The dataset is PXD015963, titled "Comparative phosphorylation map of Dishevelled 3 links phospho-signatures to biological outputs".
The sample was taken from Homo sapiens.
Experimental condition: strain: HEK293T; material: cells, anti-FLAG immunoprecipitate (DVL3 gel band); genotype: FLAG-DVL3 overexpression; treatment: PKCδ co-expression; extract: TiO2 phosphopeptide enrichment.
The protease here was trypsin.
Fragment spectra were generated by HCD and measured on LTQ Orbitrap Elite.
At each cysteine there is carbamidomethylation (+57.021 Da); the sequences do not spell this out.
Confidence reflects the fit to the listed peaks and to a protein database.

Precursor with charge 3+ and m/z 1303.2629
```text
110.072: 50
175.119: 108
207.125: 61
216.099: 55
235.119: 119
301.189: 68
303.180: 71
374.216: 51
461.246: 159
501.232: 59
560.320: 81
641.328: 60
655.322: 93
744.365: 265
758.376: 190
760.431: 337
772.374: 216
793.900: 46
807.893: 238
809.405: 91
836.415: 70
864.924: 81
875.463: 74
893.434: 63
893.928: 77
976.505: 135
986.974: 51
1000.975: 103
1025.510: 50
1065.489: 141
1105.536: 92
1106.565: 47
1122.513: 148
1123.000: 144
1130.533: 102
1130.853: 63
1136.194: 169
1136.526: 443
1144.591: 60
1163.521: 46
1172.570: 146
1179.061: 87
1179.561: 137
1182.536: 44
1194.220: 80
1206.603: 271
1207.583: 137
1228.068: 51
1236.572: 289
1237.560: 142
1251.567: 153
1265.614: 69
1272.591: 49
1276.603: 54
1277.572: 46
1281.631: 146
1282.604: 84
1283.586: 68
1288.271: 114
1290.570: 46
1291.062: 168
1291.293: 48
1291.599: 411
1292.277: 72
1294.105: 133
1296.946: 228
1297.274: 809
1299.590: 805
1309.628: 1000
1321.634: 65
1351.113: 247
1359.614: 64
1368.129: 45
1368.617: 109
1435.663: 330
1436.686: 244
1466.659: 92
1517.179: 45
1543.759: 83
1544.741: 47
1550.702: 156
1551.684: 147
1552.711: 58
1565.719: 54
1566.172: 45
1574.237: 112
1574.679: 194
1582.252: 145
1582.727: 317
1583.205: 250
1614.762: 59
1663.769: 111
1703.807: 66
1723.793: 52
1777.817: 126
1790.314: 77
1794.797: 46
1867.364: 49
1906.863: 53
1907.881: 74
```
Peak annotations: 175.119 y1 | 303.180 y2 | 374.216 y3 | 461.246 y4 | 560.320 y5 | 760.431 y7 | 875.463 y8 | 976.505 y9 | 1105.536 y10 | 1206.603 y11 | 1321.634 y12 | 1435.663 y13 | 1550.702 y14 | 1663.769 y15 | 1777.817 y16 | 1906.863 y17 | 1182.536 y23++ | 1299.590 y25++ | 1368.129 y26++ | 1703.807 y32++ | 216.099 b3 | 501.232 b6 | 744.365 b8 | 1025.510 b11 | 1172.570 b12 | 1309.628 b13 | 655.322 b13++ | 1543.759 b15 | 772.374 b15++ | 1614.762 b16 | 807.893 b16++ | 836.415 b17++ | 864.924 b18++ | 893.434 b19++ | 1000.975 b21++ | 1065.489 b22++ | 1122.513 b23++ | 1179.061 b24++ | 1236.572 b25++ | 1351.113 b27++ | 1723.793 b34++ | 1290.570 y25-H2O++ | 1291.062 y25-NH3++ | 1359.614 y26-NH3++ | 1291.599 b13-H2O | 1228.068 b25-NH3++ | 1281.631 a13 | 1296.946 p-H2O+++ | 1297.274 p-NH3+++ | 207.125 int(HP-CO) | 235.119 int(HP) | 110.072 immonium H | 893.928 b19++ isotope | 1179.561 b24++ isotope | 1907.881 y17 isotope
Matches:
  TGGIGDSRPPSFHPHAGGGSQENLDNDTETDSLVSAQR with an M+1 precursor (85%)
Modified residues: none; Explained intensity: 65%; Bonds covered: 27 of 37; Species: Homo sapiens; Observed mass: 3906.767 Da (M+1 peak); Order not fixed by the main ion series: T1-G3, I4-D6, S7-R8, P9-S11, P14-H15, S20-Q21, S32-L33